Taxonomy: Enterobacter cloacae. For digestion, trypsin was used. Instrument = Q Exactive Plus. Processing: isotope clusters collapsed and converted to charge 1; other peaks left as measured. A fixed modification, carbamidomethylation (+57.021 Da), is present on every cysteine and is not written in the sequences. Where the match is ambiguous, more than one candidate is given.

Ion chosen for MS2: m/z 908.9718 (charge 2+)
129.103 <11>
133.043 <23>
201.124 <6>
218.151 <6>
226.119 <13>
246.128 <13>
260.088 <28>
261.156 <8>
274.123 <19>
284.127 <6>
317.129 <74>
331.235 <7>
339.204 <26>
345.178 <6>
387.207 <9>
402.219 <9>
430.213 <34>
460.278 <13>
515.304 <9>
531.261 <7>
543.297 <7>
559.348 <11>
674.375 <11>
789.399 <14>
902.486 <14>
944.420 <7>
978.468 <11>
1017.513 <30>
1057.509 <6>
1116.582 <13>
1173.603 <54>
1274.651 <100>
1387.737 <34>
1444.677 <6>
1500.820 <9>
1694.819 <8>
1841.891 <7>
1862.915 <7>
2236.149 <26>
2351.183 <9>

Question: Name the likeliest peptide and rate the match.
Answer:
1) GVCLITGVDLDDVELAK | very high, 99%

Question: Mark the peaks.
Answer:
218.151  y2 +AK
331.235  y3 +L
460.278  y4 +E
559.348  y5 +V
674.375  y6 +D
789.399  y7 +D
902.486  y8 +L
1017.513  y9 +D
1116.582  y10 +V
1173.603  y11 +G
1274.651  y12 +T
1387.737  y13 +I
1500.820  y14 +L
317.129  b3 +GVC
430.213  b4 +L
543.297  b5 +I
201.124  y2-NH3
129.103  a2
402.219  a4
515.304  a5
246.128  CL-CO internal
274.123  CL internal
387.207  CLI internal
133.043  immonium C(cam)

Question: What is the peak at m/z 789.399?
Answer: m/z 789.399, ion y7, the last 7 residues (DDVELAK), charge 1+.